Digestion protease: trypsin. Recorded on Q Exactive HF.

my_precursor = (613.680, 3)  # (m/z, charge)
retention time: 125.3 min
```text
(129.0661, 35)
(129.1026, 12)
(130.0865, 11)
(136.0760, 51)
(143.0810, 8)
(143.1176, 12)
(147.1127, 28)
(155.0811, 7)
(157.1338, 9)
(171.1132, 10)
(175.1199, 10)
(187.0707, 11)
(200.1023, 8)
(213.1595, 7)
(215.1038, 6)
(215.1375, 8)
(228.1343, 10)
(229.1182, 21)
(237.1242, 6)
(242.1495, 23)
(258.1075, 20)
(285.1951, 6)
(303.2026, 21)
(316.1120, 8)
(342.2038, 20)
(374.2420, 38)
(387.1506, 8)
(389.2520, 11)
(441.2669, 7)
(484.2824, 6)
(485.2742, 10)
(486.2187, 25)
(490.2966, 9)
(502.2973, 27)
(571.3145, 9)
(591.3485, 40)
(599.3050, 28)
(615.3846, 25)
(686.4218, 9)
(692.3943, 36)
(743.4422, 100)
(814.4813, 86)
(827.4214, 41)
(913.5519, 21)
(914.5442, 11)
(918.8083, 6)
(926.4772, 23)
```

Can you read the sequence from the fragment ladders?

The precursor, m/z 613.680 with charge state 3+, has neutral mass 1838.018 Da.

For the y series, read from the C-terminus and start from water plus a proton (19.018):
y1 147.1127: +128.0949 = K
y(n) 303.2026: +156.0899 = possibly R, or G + V (order not shown)
y(n) 374.2420: +71.0394 = A
y(n) 502.2973: +128.0553 = Q
y(n) 615.3846: +113.0873 = L/I
y(n) 686.4218: +71.0372 = A
y(n) 743.4422: +57.0204 = G
y(n) 814.4813: +71.0391 = A
y(n) 913.5519: +99.0706 = V
Remainder from the last y ion to MH+: 925.47 = a gap (residues unknown)

b series, reading in from the N-terminus, initial value a proton (1.007):
b(n) 129.0661: +128.0588 = possibly Q, or A + G (order not shown)
b(n) 258.1075: +129.0414 = E
b(n) 387.1506: +129.0431 = E
b(n) 486.2187: +99.0681 = V
b(n) 599.3050: +113.0863 = L/I
b(n) 827.4214: +228.1164 = possibly D + L/I, or E + V (order not shown)
b(n) 926.4772: +99.0558 = V

Combined: <gap 128.0588>EEVL<gap 228.1164>VVAGALQA<gap 156.0899>K. These steps give only the mass of each gap. L stands for leucine or isoleucine, which have the same mass.

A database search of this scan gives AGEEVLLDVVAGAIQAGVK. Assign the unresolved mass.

128.0588 Da is AG, whose residues add up to 128.059.
228.1164 Da is LD, whose residues add up to 228.111.
156.0899 Da is GV, whose residues add up to 156.090.
The whole peptide comes to 1838.015 Da, against 1838.018 measured.

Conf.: 0.99
Labelled peaks:
b2 129.0661
y1-H2O 129.1026
y1-NH3 130.0865
int(VA-CO) 143.1176
y1 147.1127
int(VA) 171.1132
int(GE) 187.0707
int(QA) 200.1023
int(VL) 213.1595
int(DV) 215.1038
int(VAG) 228.1343
int(EV) 229.1182
int(IQ) 242.1495
b3 258.1075
y3-H2O 285.1951
y3 303.2026
int(GEE) 316.1120
int(EVL) 342.2038
y4 374.2420
b4 387.1506
y5-NH3 485.2742
b5 486.2187
y5 502.2973
b6 599.3050
y6 615.3846
y7 686.4218
y8 743.4422
y9 814.4813
b8 827.4214
y10 913.5519
b9 926.4772